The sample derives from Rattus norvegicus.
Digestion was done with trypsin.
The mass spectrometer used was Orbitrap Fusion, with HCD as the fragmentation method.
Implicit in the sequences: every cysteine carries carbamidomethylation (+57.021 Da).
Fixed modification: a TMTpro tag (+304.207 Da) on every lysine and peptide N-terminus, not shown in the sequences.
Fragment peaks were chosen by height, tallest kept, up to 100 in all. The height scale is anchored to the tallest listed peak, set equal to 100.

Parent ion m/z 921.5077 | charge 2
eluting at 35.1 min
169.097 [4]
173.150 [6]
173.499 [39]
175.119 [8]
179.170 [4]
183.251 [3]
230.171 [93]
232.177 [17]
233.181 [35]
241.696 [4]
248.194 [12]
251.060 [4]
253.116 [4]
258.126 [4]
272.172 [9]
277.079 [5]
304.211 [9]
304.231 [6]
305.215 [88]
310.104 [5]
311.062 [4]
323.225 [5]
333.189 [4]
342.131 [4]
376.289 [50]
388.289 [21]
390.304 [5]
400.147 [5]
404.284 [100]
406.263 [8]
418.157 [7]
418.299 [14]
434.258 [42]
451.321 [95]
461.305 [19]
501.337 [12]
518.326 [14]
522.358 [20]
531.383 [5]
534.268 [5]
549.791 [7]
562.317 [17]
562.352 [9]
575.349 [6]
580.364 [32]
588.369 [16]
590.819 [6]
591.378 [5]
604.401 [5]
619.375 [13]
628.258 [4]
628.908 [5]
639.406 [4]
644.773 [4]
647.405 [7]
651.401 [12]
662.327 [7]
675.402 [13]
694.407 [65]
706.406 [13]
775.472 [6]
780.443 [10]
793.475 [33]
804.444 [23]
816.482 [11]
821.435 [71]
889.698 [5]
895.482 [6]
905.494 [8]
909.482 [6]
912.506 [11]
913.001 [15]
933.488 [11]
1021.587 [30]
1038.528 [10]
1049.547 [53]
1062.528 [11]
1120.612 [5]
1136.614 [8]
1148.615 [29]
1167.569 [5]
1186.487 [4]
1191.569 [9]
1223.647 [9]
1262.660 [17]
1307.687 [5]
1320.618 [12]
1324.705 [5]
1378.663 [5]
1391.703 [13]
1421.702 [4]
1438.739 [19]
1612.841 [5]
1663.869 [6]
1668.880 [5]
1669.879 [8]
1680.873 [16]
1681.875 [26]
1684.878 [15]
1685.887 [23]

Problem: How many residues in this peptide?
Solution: Number of residues: 12.

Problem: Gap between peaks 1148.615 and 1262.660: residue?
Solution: Gap 114.045: asparagine (N), residue mass 114.043.

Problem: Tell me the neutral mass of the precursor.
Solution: (m/z − 1.00728) × 2 = 1841.001 Da.

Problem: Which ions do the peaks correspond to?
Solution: 451.321 y_1, 580.364 y_2, 694.407 y_3, 793.475 y_4, 1021.587 y_6, 1136.614 y_7, 1223.647 y_8, 1324.705 y_9, 1438.739 y_11, 404.284 b_1, 461.305 b_2, 518.326 b_3, 619.375 b_4, 706.406 b_5, 821.435 b_6, 1049.547 b_8, 1148.615 b_9, 1262.660 b_10, 1391.703 b_11, 562.352 y_2-18, 775.472 y_4-18, 905.494 y_5-17, 1421.702 y_11-17, 376.289 a_1, 591.378 a_4, 912.506 precursor-18(2+), 913.001 precursor-17(2+), 305.215 whole tag

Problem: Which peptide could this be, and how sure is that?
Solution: VGGTSDVEVNEK
Probability correct: 0.99

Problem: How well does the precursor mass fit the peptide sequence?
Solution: Compared with the calculated m/z (921.5087), the error amounts to -1.0 ppm.

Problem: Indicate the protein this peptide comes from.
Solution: 60 kDa heat shock protein, mitochondrial (Hspd1, P63039), residues 406 to 417.

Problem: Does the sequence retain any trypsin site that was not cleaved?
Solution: No, none.